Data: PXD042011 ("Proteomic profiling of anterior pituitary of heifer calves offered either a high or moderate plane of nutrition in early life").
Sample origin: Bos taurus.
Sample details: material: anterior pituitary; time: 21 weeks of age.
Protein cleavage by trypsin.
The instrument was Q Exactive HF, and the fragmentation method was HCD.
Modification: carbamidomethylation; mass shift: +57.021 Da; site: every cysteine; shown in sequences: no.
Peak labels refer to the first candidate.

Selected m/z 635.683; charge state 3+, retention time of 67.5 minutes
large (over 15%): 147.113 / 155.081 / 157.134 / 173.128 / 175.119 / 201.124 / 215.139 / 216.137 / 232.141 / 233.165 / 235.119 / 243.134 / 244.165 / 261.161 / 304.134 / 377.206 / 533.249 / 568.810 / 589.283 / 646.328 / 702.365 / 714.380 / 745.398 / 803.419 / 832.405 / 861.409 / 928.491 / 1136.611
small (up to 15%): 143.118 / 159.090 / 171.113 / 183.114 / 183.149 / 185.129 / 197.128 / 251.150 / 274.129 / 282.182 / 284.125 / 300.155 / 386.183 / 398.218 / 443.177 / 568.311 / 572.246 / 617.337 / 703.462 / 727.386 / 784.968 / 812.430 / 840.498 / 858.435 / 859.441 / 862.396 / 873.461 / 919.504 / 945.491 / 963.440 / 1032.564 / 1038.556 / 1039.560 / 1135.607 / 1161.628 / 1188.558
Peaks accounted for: 159.090 = W immonium, 173.128 = a2, 175.119 = y1, 183.114 = b2-H2O, 201.124 = b2, 232.141 = y2, 282.182 = b3-H2O, 533.249 = y4, 646.328 = y5, 727.386 = y6-H2O, 745.398 = y6, 803.419 = y14++, 873.461 = y7, 919.504 = b9
What it could be:
* TVVLHSQPGLQVLWDGR: 0.99
Formula: C86H137N25O24
Intensity explained: 21%
Backbone bonds with an ion: 9 of 16
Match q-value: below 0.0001
From protein: Kielin cysteine rich BMP regulator (KCP, G3MZ24)
Protein positions: 1514-1530
Measured neutral mass: 1904.027 Da
Order not fixed by the main ion series: T1-V2, L4-G9, W14-D15
Probable co-eluting peptide: LFTFHADICTLPDTEK, 3+, precursor 636.65. Ions: 147.113 = y1, 261.161 = b2, 377.206 = y3, 589.283 = y5, 702.365 = y6, 832.405 = b7, 963.440 = y8